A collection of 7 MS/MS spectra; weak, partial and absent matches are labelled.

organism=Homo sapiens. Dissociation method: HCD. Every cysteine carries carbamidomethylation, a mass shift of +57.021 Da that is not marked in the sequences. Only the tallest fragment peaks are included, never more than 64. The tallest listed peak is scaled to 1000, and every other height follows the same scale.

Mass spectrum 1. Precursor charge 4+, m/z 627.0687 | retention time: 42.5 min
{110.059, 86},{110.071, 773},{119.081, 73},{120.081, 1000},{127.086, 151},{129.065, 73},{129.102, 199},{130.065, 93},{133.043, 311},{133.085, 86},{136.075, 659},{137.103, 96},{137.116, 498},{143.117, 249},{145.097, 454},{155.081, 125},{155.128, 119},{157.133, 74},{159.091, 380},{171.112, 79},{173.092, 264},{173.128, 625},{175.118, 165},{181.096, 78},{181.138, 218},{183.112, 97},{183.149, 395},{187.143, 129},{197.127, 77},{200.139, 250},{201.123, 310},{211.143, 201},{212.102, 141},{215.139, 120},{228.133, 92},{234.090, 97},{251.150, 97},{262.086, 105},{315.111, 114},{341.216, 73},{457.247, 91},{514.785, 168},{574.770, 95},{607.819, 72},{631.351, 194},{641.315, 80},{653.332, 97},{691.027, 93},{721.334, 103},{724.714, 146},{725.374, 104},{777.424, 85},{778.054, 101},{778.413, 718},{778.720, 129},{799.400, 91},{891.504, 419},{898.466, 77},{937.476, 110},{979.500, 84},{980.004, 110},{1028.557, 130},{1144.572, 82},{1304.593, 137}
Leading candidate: ATCTLSGNRDTLWHLFNTLQR at M+1
Est. probability: 0.90
Explained intensity: 60%
Taxon: Homo sapiens
Matched peaks:
{110.059, 86} ?,{110.071, 773} imm. H,{119.081, 73} ?,{120.081, 1000} imm. F,{127.086, 151} ?,{129.065, 73} ?,{129.102, 199} ?,{130.065, 93} ?,{133.043, 311} imm. C(cam),{133.085, 86} ?,{136.075, 659} ?,{137.103, 96} ?,{137.116, 498} ?,{143.117, 249} ?,{145.097, 454} a2,{155.081, 125} b2-H2O,{155.128, 119} ?,{157.133, 74} ?,{159.091, 380} imm. W,{171.112, 79} ?,{173.092, 264} b2,{173.128, 625} LS-CO internal,{175.118, 165} y1,{181.096, 78} ?,{181.138, 218} ?,{183.112, 97} LS-H2O internal,{183.149, 395} ?,{187.143, 129} TL-CO internal,{197.127, 77} TL-H2O internal,{200.139, 250} ?,{201.123, 310} LS internal,{211.143, 201} ?,{212.102, 141} ?,{215.139, 120} TL internal,{228.133, 92} ?,{234.090, 97} TC-CO internal,{251.150, 97} HL internal,{262.086, 105} TC internal,{315.111, 114} b3-H2O,{341.216, 73} ?,{457.247, 91} ?,{514.785, 168} y8^2,{574.770, 95} ?,{607.819, 72} y9^2,{631.351, 194} y5,{641.315, 80} ?,{653.332, 97} y16^3,{691.027, 93} y17^3,{721.334, 103} ?,{724.714, 146} y18^3,{725.374, 104} ?,{777.424, 85} ?,{778.054, 101} y19^3,{778.413, 718} y6,{778.720, 129} ?,{799.400, 91} ?,{891.504, 419} y7,{898.466, 77} y14-H2O^2,{937.476, 110} ?,{979.500, 84} y16^2,{980.004, 110} y16^2 M+1,{1028.557, 130} y8,{1144.572, 82} ?,{1304.593, 137} ?

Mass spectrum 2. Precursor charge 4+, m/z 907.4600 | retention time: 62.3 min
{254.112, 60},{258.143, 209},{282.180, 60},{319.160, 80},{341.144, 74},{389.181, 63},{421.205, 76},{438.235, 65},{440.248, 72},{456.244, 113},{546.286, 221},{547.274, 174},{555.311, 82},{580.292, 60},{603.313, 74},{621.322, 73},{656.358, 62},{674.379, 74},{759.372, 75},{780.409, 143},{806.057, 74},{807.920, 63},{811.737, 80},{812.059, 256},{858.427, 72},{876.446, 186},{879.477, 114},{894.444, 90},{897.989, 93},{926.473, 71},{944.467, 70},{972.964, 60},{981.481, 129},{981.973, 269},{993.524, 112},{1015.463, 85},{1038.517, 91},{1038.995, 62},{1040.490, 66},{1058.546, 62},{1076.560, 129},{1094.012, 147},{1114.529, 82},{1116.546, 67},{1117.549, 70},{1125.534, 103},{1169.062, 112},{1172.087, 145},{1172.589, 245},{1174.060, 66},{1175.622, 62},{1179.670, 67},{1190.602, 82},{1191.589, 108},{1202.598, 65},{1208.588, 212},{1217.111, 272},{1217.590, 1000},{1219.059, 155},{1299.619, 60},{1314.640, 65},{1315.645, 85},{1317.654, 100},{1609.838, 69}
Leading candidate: SGLYSLSSVVTVPSSSLGTQTYICNVN(deam)HKPSNTK
Est. probability: 0.80
Other candidates: SGLYSLSSVVTVPSSSLGTQTYICN(deam)VNHKPSNTK - 0.05
The fragments leave the site open.
Matched peaks (first sequence):
{254.112, 60} ?,{258.143, 209} b3,{282.180, 60} ?,{319.160, 80} ?,{341.144, 74} ?,{389.181, 63} ?,{421.205, 76} b4,{438.235, 65} ?,{440.248, 72} ?,{456.244, 113} ?,{546.286, 221} y5,{547.274, 174} ?,{555.311, 82} ?,{580.292, 60} ?,{603.313, 74} b6-H2O,{621.322, 73} b6,{656.358, 62} ?,{674.379, 74} y6,{759.372, 75} ?,{780.409, 143} ?,{806.057, 74} ?,{807.920, 63} ?,{811.737, 80} ?,{812.059, 256} y22^3,{858.427, 72} ?,{876.446, 186} b9-H2O,{879.477, 114} ?,{894.444, 90} b9,{897.989, 93} ?,{926.473, 71} y8,{944.467, 70} y16-H2O^2,{972.964, 60} y17-H2O^2,{981.481, 129} ?,{981.973, 269} y17^2,{993.524, 112} b10,{1015.463, 85} ?,{1038.517, 91} y18^2,{1038.995, 62} ?,{1040.490, 66} ?,{1058.546, 62} ?,{1076.560, 129} b11-H2O,{1094.012, 147} ?,{1114.529, 82} ?,{1116.546, 67} y20-H2O^2,{1117.549, 70} ?,{1125.534, 103} y20^2,{1169.062, 112} y21^2,{1172.087, 145} ?,{1172.589, 245} ?,{1174.060, 66} ?,{1175.622, 62} b12-H2O,{1179.670, 67} ?,{1190.602, 82} ?,{1191.589, 108} ?,{1202.598, 65} ?,{1208.588, 212} y22-H2O^2,{1217.111, 272} ?,{1217.590, 1000} y22^2,{1219.059, 155} ?,{1299.619, 60} y11,{1314.640, 65} ?,{1315.645, 85} ?,{1317.654, 100} y24^2,{1609.838, 69} ?

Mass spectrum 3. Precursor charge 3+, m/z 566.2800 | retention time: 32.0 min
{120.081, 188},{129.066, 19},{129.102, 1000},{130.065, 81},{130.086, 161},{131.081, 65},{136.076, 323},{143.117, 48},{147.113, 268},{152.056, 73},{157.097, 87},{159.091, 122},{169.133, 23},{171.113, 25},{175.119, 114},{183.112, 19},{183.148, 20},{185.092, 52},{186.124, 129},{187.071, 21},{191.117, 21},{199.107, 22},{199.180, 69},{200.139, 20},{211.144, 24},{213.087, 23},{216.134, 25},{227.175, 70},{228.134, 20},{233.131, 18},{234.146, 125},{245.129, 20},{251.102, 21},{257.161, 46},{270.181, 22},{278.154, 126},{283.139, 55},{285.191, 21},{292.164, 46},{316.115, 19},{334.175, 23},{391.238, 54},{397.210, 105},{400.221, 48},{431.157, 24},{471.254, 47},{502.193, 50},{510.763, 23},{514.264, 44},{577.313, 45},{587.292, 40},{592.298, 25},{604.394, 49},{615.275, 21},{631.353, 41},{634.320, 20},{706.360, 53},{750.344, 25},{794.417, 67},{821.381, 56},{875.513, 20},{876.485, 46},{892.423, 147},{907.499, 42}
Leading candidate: (carb)-AGKVDYKADEWLMK
Est. probability: 0.90
Explained intensity: 56%
Matched peaks:
{120.081, 188} ?,{129.066, 19} ?,{129.102, 1000} y1-H2O,{130.065, 81} ?,{130.086, 161} y1-NH3,{131.081, 65} ?,{136.076, 323} imm. Y,{143.117, 48} ?,{147.113, 268} y1,{152.056, 73} ?,{157.097, 87} ?,{159.091, 122} imm. W,{169.133, 23} ?,{171.113, 25} ?,{175.119, 114} ?,{183.112, 19} ?,{183.148, 20} ?,{185.092, 52} ?,{186.124, 129} ?,{187.071, 21} ?,{191.117, 21} b4-H2O^2,{199.107, 22} ?,{199.180, 69} ?,{200.139, 20} ?,{211.144, 24} ?,{213.087, 23} ?,{216.134, 25} ?,{227.175, 70} ?,{228.134, 20} ?,{233.131, 18} ?,{234.146, 125} ?,{245.129, 20} ?,{251.102, 21} ?,{257.161, 46} ?,{270.181, 22} ?,{278.154, 126} y2,{283.139, 55} b3-NH3,{285.191, 21} GKV internal,{292.164, 46} ?,{316.115, 19} ADE internal,{334.175, 23} ?,{391.238, 54} y3,{397.210, 105} ?,{400.221, 48} GKVD internal,{431.157, 24} DEW internal,{471.254, 47} ?,{502.193, 50} ADEW internal,{510.763, 23} y8^2,{514.264, 44} b5,{577.313, 45} y4,{587.292, 40} ?,{592.298, 25} y9^2,{604.394, 49} ?,{615.275, 21} ?,{631.353, 41} ?,{634.320, 20} ?,{706.360, 53} y5,{750.344, 25} ?,{794.417, 67} ?,{821.381, 56} y6,{875.513, 20} ?,{876.485, 46} ?,{892.423, 147} y7,{907.499, 42} ?

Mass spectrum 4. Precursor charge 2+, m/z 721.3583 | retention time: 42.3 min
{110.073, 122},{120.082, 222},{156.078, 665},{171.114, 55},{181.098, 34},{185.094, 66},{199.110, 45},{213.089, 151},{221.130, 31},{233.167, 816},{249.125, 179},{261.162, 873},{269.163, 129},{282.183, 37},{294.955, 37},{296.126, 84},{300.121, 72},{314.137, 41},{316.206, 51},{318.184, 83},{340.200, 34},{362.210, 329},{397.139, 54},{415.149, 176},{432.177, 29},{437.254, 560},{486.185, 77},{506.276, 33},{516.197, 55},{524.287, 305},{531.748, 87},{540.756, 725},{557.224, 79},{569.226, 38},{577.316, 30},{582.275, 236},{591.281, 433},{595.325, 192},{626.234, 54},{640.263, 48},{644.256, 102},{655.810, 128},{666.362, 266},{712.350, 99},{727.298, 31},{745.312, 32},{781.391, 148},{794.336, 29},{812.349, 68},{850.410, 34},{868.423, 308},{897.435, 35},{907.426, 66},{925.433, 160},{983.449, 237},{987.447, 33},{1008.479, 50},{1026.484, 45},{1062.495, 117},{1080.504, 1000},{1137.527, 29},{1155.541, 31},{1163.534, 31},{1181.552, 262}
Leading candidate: IFTPDSDAASPALH
Est. probability: 0.99
Explained intensity: 90%
Taxon: Homo sapiens
Matched peaks:
{110.073, 122} imm. H,{120.082, 222} imm. F,{156.078, 665} y1,{171.114, 55} TP-CO internal,{181.098, 34} TP-H2O internal,{185.094, 66} SP internal,{199.110, 45} TP internal,{213.089, 151} PD internal,{221.130, 31} FT-CO internal,{233.167, 816} a2,{249.125, 179} FT internal,{261.162, 873} b2,{269.163, 129} y2,{282.183, 37} PAL internal,{294.955, 37} ?,{296.126, 84} TPD-H2O internal,{300.121, 72} PDS internal,{314.137, 41} TPD internal,{316.206, 51} ?,{318.184, 83} ?,{340.200, 34} y3,{362.210, 329} b3,{397.139, 54} ?,{415.149, 176} PDSD internal,{432.177, 29} ?,{437.254, 560} y4,{486.185, 77} PDSDA internal,{506.276, 33} y5-H2O,{516.197, 55} ?,{524.287, 305} y5,{531.748, 87} y11-H2O^2,{540.756, 725} y11^2,{557.224, 79} PDSDAA internal,{569.226, 38} ?,{577.316, 30} y6-H2O,{582.275, 236} y12-H2O^2,{591.281, 433} y12^2,{595.325, 192} y6,{626.234, 54} ?,{640.263, 48} ?,{644.256, 102} ?,{655.810, 128} y13-H2O^2,{666.362, 266} y7,{712.350, 99} precursor-H2O^2,{727.298, 31} ?,{745.312, 32} ?,{781.391, 148} y8,{794.336, 29} ?,{812.349, 68} ?,{850.410, 34} y9-H2O,{868.423, 308} y9,{897.435, 35} ?,{907.426, 66} ?,{925.433, 160} ?,{983.449, 237} y10,{987.447, 33} b10-H2O,{1008.479, 50} ?,{1026.484, 45} ?,{1062.495, 117} y11-H2O,{1080.504, 1000} y11,{1137.527, 29} ?,{1155.541, 31} b12-H2O,{1163.534, 31} y12-H2O,{1181.552, 262} y12

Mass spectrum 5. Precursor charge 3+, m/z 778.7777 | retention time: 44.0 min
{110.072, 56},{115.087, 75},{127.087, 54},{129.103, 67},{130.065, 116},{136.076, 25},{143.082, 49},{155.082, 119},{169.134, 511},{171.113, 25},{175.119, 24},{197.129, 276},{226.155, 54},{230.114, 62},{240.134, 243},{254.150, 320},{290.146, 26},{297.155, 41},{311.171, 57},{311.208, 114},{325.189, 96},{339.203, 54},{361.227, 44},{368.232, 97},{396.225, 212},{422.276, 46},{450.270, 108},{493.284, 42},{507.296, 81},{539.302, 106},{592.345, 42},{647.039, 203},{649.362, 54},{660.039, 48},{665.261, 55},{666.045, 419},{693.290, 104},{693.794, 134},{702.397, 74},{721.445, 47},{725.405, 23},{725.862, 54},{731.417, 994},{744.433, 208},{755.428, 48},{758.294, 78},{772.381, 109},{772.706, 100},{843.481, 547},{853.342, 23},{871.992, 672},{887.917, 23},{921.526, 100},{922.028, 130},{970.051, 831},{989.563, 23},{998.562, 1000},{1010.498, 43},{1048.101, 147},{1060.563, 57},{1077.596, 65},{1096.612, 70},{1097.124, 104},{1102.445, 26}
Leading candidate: AAPVGPVGPTPTVLPMGAPVPRPR
Est. probability: 0.90
Explained intensity: 77%
Taxon: Homo sapiens
Matched peaks:
{110.072, 56} ?,{115.087, 75} a2,{127.087, 54} GP-CO internal,{129.103, 67} ?,{130.065, 116} ?,{136.076, 25} ?,{143.082, 49} b2,{155.082, 119} GP internal,{169.134, 511} PV-CO internal,{171.113, 25} ?,{175.119, 24} y1,{197.129, 276} PV internal,{226.155, 54} ?,{230.114, 62} ?,{240.134, 243} b3,{254.150, 320} PVG internal,{290.146, 26} ?,{297.155, 41} ?,{311.171, 57} GPVG internal,{311.208, 114} a4,{325.189, 96} APVG internal,{339.203, 54} b4,{361.227, 44} y6^2,{368.232, 97} a5,{396.225, 212} b5,{422.276, 46} ?,{450.270, 108} PVGPV internal,{493.284, 42} ?,{507.296, 81} PVGPVG internal,{539.302, 106} y10^2,{592.345, 42} b7,{647.039, 203} ?,{649.362, 54} b8,{660.039, 48} ?,{665.261, 55} ?,{666.045, 419} ?,{693.290, 104} ?,{693.794, 134} ?,{702.397, 74} ?,{721.445, 47} y6,{725.405, 23} ?,{725.862, 54} ?,{731.417, 994} y22^3,{744.433, 208} y14^2,{755.428, 48} ?,{758.294, 78} ?,{772.381, 109} ?,{772.706, 100} ?,{843.481, 547} y16^2,{853.342, 23} ?,{871.992, 672} y17^2,{887.917, 23} ?,{921.526, 100} y18^2,{922.028, 130} y18^2 M+1,{970.051, 831} y19^2,{989.563, 23} y20-H2O^2,{998.562, 1000} y20^2,{1010.498, 43} ?,{1048.101, 147} y21^2,{1060.563, 57} y10-NH3,{1077.596, 65} y10,{1096.612, 70} y22^2,{1097.124, 104} ?,{1102.445, 26} ?

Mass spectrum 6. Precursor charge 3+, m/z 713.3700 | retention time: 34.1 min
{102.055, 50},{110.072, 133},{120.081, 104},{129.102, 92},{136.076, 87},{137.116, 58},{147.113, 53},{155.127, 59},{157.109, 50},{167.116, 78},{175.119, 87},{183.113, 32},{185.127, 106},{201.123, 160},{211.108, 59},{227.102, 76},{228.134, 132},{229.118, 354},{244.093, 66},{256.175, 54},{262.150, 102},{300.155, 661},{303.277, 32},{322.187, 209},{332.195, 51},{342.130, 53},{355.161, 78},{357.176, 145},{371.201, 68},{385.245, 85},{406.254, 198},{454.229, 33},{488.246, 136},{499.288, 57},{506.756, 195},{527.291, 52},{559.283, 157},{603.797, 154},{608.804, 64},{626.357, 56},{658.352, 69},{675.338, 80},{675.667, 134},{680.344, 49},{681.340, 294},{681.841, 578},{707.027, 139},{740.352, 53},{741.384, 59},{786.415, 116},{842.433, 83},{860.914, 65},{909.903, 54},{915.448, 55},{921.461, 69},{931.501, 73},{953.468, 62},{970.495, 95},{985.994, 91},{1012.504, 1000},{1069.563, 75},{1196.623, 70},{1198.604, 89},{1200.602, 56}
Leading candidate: VGQTAEKVEALPEQVAPESR
Est. probability: 0.85
Explained intensity: 40%
Taxon: Homo sapiens
Matched peaks:
{102.055, 50} imm. E,{110.072, 133} ?,{120.081, 104} ?,{129.102, 92} a2,{136.076, 87} ?,{137.116, 58} ?,{147.113, 53} ?,{155.127, 59} ?,{157.109, 50} y1-H2O,{167.116, 78} ?,{175.119, 87} y1,{183.113, 32} ?,{185.127, 106} ?,{201.123, 160} ?,{211.108, 59} ?,{227.102, 76} ?,{228.134, 132} ?,{229.118, 354} ?,{244.093, 66} ?,{256.175, 54} ?,{262.150, 102} y2,{300.155, 661} VEA internal,{303.277, 32} ?,{322.187, 209} ?,{332.195, 51} ?,{342.130, 53} ?,{355.161, 78} PEQ internal,{357.176, 145} EQV internal,{371.201, 68} ?,{385.245, 85} ?,{406.254, 198} ?,{454.229, 33} PEQV internal,{488.246, 136} y4,{499.288, 57} ?,{506.756, 195} y9^2,{527.291, 52} ?,{559.283, 157} y5,{603.797, 154} ?,{608.804, 64} ?,{626.357, 56} ?,{658.352, 69} y6,{675.338, 80} ?,{675.667, 134} ?,{680.344, 49} ?,{681.340, 294} ?,{681.841, 578} ?,{707.027, 139} ?,{740.352, 53} ?,{741.384, 59} ?,{786.415, 116} y7,{842.433, 83} ?,{860.914, 65} ?,{909.903, 54} ?,{915.448, 55} y8,{921.461, 69} ?,{931.501, 73} ?,{953.468, 62} ?,{970.495, 95} ?,{985.994, 91} ?,{1012.504, 1000} y9,{1069.563, 75} precursor^2,{1196.623, 70} y11,{1198.604, 89} ?,{1200.602, 56} ?

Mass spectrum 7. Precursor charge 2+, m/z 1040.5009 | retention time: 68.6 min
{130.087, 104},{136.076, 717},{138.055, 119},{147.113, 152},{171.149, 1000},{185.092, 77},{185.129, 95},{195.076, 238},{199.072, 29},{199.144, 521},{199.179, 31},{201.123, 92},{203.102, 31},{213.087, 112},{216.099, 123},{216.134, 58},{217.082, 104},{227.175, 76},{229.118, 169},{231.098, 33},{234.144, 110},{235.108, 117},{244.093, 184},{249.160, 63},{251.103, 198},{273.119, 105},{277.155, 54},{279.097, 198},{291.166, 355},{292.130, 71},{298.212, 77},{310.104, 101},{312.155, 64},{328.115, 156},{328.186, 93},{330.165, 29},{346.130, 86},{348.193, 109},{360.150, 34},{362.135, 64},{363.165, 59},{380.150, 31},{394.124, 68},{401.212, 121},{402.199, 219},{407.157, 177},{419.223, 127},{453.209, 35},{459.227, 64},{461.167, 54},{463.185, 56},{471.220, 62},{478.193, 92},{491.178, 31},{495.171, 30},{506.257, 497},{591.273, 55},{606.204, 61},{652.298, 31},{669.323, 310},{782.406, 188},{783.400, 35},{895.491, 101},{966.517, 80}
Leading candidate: VVETDYDQYALLYSQGSK at M+1
Est. probability: 0.80
Other candidates: VVETDYDQ(deam)YALLYSQGSK - 0.10
A deamidated peptide is hard to tell from a heavier isotope of the unmodified one.
Taxon: Homo sapiens
Matched peaks (first sequence):
{130.087, 104} y1-NH3,{136.076, 717} imm. Y,{138.055, 119} ?,{147.113, 152} y1,{171.149, 1000} a2,{185.092, 77} ?,{185.129, 95} AL internal,{195.076, 238} ?,{199.072, 29} TD-H2O internal,{199.144, 521} b2,{199.179, 31} LL-CO internal,{201.123, 92} VE-CO internal,{203.102, 31} ET-CO internal,{213.087, 112} ET-H2O internal,{216.099, 123} SQ internal,{216.134, 58} y2-H2O,{217.082, 104} TD internal,{227.175, 76} LL internal,{229.118, 169} VE internal,{231.098, 33} ET internal,{234.144, 110} y2,{235.108, 117} YA internal,{244.093, 184} DQ internal,{249.160, 63} LY-CO internal,{251.103, 198} YS internal,{273.119, 105} SQG internal,{277.155, 54} LY internal,{279.097, 198} DY internal,{291.166, 355} y3,{292.130, 71} QY internal,{298.212, 77} ALL internal,{310.104, 101} ?,{312.155, 64} VET-H2O internal,{328.115, 156} ?,{328.186, 93} b3,{330.165, 29} VET internal,{346.130, 86} ?,{348.193, 109} YAL internal,{360.150, 34} SQGS internal,{362.135, 64} ?,{363.165, 59} QYA internal,{380.150, 31} ?,{394.124, 68} DYD internal,{401.212, 121} y4-H2O,{402.199, 219} y4-NH3,{407.157, 177} YDQ internal,{419.223, 127} y4,{453.209, 35} ?,{459.227, 64} ?,{461.167, 54} ?,{463.185, 56} ?,{471.220, 62} ?,{478.193, 92} DQYA internal,{491.178, 31} ?,{495.171, 30} TDYD internal,{506.257, 497} y5,{591.273, 55} ?,{606.204, 61} ?,{652.298, 31} y6-NH3,{669.323, 310} y6,{782.406, 188} y7,{783.400, 35} ?,{895.491, 101} y8,{966.517, 80} y9